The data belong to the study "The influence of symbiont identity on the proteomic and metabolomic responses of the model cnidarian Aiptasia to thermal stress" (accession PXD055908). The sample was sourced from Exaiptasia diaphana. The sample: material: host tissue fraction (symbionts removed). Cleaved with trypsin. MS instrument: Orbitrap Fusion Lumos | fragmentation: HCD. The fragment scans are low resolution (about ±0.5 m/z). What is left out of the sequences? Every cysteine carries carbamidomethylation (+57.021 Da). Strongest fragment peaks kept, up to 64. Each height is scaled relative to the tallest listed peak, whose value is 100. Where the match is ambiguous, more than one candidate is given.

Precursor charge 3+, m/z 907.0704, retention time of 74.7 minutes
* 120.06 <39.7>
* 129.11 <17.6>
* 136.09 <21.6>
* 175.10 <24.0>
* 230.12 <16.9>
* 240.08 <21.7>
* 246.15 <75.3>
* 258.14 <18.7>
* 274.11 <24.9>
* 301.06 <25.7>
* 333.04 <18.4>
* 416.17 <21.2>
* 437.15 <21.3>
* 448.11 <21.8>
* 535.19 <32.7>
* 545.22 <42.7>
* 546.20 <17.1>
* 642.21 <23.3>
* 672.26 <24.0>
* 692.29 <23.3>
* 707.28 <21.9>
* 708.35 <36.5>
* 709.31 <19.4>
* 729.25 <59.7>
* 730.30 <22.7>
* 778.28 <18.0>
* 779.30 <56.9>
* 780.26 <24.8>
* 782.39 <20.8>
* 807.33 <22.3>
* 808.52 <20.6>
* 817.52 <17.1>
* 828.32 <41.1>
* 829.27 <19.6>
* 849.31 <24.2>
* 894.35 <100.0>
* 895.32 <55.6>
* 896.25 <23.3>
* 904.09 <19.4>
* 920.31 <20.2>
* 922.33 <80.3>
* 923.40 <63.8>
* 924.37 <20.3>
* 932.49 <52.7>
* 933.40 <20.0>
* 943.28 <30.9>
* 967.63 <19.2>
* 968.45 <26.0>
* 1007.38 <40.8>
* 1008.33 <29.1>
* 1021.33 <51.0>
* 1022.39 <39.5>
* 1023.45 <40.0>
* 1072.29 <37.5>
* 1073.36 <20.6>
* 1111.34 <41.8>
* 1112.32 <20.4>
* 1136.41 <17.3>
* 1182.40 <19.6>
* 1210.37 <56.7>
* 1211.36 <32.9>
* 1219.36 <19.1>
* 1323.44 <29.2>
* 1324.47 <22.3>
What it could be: {"FRQIFDDVCGDDDEIDAYELQR": "99%"}
Modifications: only the fixed ones | Chemical formula: C116H171N31O43S | Precursor mass error: +1.0 ppm | Explained intensity: 37% | Backbone bonds with an ion: 11 of 21 | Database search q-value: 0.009 | Residues the ladder does not order: F1-F5, C9-D13, Y18-E19, L20-Q21
Annotated peaks: 175.10 is y1 +R | 416.17 is y3 +LQ | 708.35 is y5 +YE | 779.30 is y6 +A | 894.35 is y7 +D | 1007.38 is y8 +I | 1136.41 is y9 +E | 692.29 is b5 | 807.33 is b6 +D | 922.33 is b7 +D | 1021.33 is b8 +V | 545.22 is y4 or b4 | 120.06 is immonium F | 136.09 is immonium Y | 709.31 is y5 iso1 | 780.26 is y6 iso1 | 895.32 is y7 iso1 | 1008.33 is y8 iso1 | 1022.39 is b8 iso1